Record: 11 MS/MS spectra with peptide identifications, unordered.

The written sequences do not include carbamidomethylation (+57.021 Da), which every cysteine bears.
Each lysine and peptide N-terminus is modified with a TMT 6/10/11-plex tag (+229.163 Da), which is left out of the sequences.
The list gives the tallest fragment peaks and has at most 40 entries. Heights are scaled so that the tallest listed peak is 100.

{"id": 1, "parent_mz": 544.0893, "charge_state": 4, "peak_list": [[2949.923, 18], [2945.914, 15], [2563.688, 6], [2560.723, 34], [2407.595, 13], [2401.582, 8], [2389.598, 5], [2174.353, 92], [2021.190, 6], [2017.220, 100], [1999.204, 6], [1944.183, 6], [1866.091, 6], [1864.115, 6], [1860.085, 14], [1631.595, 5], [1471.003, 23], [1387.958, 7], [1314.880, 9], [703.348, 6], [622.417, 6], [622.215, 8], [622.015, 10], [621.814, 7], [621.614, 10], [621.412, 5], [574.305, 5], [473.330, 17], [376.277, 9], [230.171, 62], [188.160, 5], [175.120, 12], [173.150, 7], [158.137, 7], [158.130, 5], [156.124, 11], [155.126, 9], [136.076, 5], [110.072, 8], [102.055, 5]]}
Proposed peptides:
1) SQEEPSKVKPK (90%)
Modifications: only the fixed ones | Error: -0.4 ppm | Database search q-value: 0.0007 | Precursor neutral mass: 2172.328 Da
Fragment annotation:
ion	m/z
imm E	102.055
cleaved tag	230.171
y1	376.277
y2	473.330
b3	574.305
b4	703.348
y7	1471.003

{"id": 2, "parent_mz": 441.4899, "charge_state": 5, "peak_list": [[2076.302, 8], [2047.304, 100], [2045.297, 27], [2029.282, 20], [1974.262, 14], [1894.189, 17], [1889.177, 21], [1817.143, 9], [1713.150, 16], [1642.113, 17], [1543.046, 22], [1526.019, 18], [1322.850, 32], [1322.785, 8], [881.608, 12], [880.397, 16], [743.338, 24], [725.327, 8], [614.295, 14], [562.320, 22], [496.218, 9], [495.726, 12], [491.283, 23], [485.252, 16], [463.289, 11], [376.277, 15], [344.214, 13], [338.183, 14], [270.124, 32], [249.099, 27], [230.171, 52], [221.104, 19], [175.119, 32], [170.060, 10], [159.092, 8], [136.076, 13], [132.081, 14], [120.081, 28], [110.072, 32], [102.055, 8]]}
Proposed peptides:
1) GGFAVQAKKPKR (90%)
Modifications: only the fixed ones | Error: -0.2 ppm | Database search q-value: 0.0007 | Precursor neutral mass: 2202.413 Da
Fragment annotation:
ion	m/z
imm F	120.081
y1	175.119
cleaved tag	230.171
b2	344.214
a3	463.289
b3	491.283
b4	562.320
y7-NH3	1526.019
y7	1543.046
y8	1642.113
y9	1713.150

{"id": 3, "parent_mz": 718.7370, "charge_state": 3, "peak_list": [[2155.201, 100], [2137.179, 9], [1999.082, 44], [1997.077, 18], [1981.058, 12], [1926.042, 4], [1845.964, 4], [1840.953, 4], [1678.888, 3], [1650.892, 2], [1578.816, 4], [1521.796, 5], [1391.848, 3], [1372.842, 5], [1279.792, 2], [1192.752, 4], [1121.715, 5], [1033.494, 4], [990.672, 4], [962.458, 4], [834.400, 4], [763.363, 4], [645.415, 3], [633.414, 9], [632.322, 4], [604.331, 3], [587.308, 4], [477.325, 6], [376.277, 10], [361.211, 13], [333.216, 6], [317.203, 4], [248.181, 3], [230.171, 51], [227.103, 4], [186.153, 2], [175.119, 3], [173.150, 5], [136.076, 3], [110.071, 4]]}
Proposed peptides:
1) SNNSMAQAMKGVTK (99%)
Modifications: only the fixed ones | Error: -0.6 ppm | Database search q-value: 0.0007 | Precursor neutral mass: 2153.189 Da
Fragment annotation:
ion	m/z
cleaved tag	230.171
b1	317.203
y1	376.277
y2	477.325
b4	632.322
y4	633.414
b5	763.363
b6	834.400
b7	962.458
y5	990.672
b8	1033.494
y6	1121.715
y7	1192.752
y9	1391.848
b10	1521.796
b11	1578.816

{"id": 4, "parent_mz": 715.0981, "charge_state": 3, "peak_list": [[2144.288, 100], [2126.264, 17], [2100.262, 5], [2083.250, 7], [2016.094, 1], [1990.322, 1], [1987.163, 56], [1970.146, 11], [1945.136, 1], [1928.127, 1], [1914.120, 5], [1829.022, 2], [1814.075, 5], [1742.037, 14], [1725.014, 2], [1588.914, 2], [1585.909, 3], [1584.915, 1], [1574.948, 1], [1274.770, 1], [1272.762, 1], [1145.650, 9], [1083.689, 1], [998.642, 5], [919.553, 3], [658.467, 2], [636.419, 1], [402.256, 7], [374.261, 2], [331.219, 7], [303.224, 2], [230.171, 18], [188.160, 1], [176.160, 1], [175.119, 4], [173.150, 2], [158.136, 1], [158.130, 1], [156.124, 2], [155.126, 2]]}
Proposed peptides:
1) TAPAAKPEKASAGTR (90%)
Modifications: only the fixed ones | Error: -0.2 ppm | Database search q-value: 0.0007 | Precursor neutral mass: 2142.272 Da
Fragment annotation:
ion	m/z
y1	175.119
cleaved tag	230.171
a1	303.224
b1	331.219
a2	374.261
b2	402.256
y7	919.553
b6	998.642
y9	1145.650
y13-NH3	1725.014
y13	1742.037

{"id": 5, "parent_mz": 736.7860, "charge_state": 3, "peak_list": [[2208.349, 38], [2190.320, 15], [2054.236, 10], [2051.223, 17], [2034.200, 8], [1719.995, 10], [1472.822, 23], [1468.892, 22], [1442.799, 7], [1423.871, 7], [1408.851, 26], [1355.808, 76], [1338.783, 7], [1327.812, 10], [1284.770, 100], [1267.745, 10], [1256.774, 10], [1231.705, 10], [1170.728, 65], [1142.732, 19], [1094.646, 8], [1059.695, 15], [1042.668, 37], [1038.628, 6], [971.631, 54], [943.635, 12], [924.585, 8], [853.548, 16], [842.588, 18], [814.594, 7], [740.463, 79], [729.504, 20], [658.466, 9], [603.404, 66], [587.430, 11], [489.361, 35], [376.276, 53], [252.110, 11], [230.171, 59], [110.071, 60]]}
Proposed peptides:
1) KAALEAQNALHNIK (99%)
Modifications: only the fixed ones | Error: +0.1 ppm | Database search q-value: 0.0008 | Precursor neutral mass: 2207.336 Da
Fragment annotation:
ion	m/z
imm H	110.071
cleaved tag	230.171
internal HN	252.110
y1	376.276
y2	489.361
b1	587.430
y3	603.404
b2	658.466
b3	729.504
y4	740.463
a4	814.594
b4	842.588
y5	853.548
y6	924.585
a5	943.635
b5	971.631
y7	1038.628
b6	1042.668
a7	1142.732
b7	1170.728
a8	1256.774
b8-NH3	1267.745
b8	1284.770
a9	1327.812
b9-NH3	1338.783
b9	1355.808
b10	1468.892
b12	1719.995
precursor	2208.349

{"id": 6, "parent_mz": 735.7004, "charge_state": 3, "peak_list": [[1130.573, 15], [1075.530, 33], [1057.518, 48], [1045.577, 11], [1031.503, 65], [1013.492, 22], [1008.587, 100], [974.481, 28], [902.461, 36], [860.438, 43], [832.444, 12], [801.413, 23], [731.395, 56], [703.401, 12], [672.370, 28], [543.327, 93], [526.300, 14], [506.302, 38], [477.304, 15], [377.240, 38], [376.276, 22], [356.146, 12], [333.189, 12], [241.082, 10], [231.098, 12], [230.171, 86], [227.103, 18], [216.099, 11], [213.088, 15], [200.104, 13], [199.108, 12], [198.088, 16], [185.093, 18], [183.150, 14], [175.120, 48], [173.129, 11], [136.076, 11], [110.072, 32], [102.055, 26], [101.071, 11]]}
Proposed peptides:
1) FQPEENTVETEEPLSAR (99%)
Modifications: only the fixed ones | Error: -0.3 ppm | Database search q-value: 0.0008 | Precursor neutral mass: 2204.079 Da
Fragment annotation:
ion	m/z
imm Q	101.071
imm E	102.055
y1	175.120
internal NT-H2O	198.088
internal PE-CO	199.108
internal ET-H2O	213.088
internal NT	216.099
internal PE	227.103
cleaved tag	230.171
internal ET	231.098
y3	333.189
internal PEE	356.146
b1	377.240
a2	477.304
y5-NH3	526.300
y5	543.327
y6	672.370
a4	703.401
b4	731.395
y7	801.413
a5	832.444
b5	860.438
y8	902.461
b6	974.481
y9-H2O	1013.492
y9	1031.503
b7-H2O	1057.518
b7	1075.530
y10	1130.573

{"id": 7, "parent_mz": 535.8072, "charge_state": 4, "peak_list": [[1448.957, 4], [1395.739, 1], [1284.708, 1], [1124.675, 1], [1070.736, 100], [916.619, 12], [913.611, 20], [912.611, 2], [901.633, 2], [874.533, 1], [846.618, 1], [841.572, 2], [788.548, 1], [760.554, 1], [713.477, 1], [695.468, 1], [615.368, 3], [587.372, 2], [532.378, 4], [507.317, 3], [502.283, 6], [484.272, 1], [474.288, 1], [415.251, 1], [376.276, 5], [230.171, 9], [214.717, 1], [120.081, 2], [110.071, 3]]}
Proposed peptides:
1) GGASIIQCHILNDKR (90%)
Modifications: only the fixed ones | Error: +0.4 ppm | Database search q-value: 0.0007 | Precursor neutral mass: 2139.200 Da
Fragment annotation:
ion	m/z
imm H	110.071
cleaved tag	230.171
b3	415.251
a4	474.288
b4-H2O	484.272
b4	502.283
y2	532.378
a5	587.372
b5	615.368
y5	874.533
y7	1124.675
y8	1284.708
y9-NH3	1395.739

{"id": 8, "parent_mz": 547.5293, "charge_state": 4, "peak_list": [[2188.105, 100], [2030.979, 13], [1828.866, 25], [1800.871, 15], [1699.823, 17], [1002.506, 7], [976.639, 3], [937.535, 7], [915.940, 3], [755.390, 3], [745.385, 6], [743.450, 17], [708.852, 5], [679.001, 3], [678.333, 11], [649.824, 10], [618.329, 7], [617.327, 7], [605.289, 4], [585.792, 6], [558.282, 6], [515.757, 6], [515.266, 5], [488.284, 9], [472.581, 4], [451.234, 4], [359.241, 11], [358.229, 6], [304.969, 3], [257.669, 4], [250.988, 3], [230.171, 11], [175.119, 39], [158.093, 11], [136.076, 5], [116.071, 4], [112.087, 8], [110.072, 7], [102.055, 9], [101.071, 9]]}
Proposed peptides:
1) QREEEERQQQEEALR (99%)
Modifications: only the fixed ones | Error: +0.1 ppm | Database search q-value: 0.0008 | Precursor neutral mass: 2186.088 Da
Fragment annotation:
ion	m/z
imm Q	101.071
imm E	102.055
imm R-NH3	112.087
y1-NH3	158.093
y1	175.119
cleaved tag	230.171
b2++	257.669
b1	358.229
y3	359.241
b5++	451.234
y4	488.284
b6++	515.757
y5	617.327
y6	745.385
b4-NH3	755.390
b11	1699.823
a12	1800.871
b12	1828.866

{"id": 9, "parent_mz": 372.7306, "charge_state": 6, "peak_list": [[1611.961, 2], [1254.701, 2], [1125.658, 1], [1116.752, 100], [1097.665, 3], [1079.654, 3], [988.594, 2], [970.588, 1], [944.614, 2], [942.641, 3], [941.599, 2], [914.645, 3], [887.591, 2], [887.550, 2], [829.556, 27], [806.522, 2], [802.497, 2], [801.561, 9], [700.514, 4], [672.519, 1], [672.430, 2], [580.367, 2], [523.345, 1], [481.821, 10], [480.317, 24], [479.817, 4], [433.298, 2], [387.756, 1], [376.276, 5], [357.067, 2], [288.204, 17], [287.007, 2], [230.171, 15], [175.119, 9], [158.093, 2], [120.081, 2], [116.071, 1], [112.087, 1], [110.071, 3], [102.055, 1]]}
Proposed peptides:
1) YKHTHEKPFK (90%)
Modifications: only the fixed ones | Error: +0.1 ppm | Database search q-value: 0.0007 | Precursor neutral mass: 2230.340 Da
Fragment annotation:
ion	m/z
imm E	102.055
imm H	110.071
imm F	120.081
cleaved tag	230.171
y1	376.276
y2	523.345
b3	887.550
b4-H2O	970.588
b4	988.594
a5	1097.665
b5	1125.658
b6	1254.701
b7	1611.961

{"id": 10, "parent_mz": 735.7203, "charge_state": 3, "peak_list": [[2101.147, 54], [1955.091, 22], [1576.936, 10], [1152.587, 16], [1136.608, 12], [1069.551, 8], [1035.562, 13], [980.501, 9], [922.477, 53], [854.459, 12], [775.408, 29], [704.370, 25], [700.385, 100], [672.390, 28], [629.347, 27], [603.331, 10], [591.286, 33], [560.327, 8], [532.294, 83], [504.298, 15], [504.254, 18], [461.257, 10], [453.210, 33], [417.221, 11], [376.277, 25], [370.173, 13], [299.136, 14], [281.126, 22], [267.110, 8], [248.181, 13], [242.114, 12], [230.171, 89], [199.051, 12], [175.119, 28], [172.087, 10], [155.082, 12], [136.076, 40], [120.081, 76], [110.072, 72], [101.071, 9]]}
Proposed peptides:
1) SSGAPAPGSGATIFALSSGQGR (99%)
Modifications: only the fixed ones | Error: +0.1 ppm | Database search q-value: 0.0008 | Precursor neutral mass: 2204.139 Da
Fragment annotation:
ion	m/z
imm Q	101.071
imm F	120.081
internal PG	155.082
y1	175.119
cleaved tag	230.171
internal PGS	242.114
internal PGSG	299.136
internal PGSGA	370.173
y4	417.221
b3	461.257
y5	504.254
a4	504.298
b4	532.294
y6	591.286
b5	629.347
a6	672.390
b6	700.385
y7	704.370
y8	775.408
b8	854.459
y9	922.477
b10-H2O	980.501
y10	1035.562
b11	1069.551
y11	1136.608
b12-H2O	1152.587

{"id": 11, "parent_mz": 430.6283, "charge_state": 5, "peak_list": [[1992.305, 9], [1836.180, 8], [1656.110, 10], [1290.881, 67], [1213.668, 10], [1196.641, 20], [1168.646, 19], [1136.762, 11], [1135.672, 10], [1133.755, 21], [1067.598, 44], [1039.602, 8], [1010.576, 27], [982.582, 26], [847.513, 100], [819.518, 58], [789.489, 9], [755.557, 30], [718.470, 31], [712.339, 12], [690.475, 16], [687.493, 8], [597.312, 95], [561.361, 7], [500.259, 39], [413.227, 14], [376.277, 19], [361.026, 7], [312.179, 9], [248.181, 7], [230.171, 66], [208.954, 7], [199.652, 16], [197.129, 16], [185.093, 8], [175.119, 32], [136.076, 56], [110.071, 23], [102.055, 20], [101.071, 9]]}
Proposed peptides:
1) MKEYGEQIDPSTHR (99%)
Modifications: only the fixed ones | Error: +0.6 ppm | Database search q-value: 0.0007 | Precursor neutral mass: 2148.105 Da
Fragment annotation:
ion	m/z
imm Q	101.071
imm E	102.055
imm H	110.071
imm Y	136.076
y1	175.119
internal PS	185.093
cleaved tag	230.171
y2	312.179
y3	413.227
y4	500.259
y5	597.312
a2	690.475
y6	712.339
b2	718.470
a3	819.518
b3	847.513
a4	982.582
b4	1010.576
a5	1039.602
b5	1067.598
a6	1168.646
b6	1196.641

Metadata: The sample comes from Homo sapiens. Digested with trypsin. Data acquired on Q Exactive HF-X. Peaks come from MaxQuant's processed lists, in which most multiply charged fragments are given as 1+.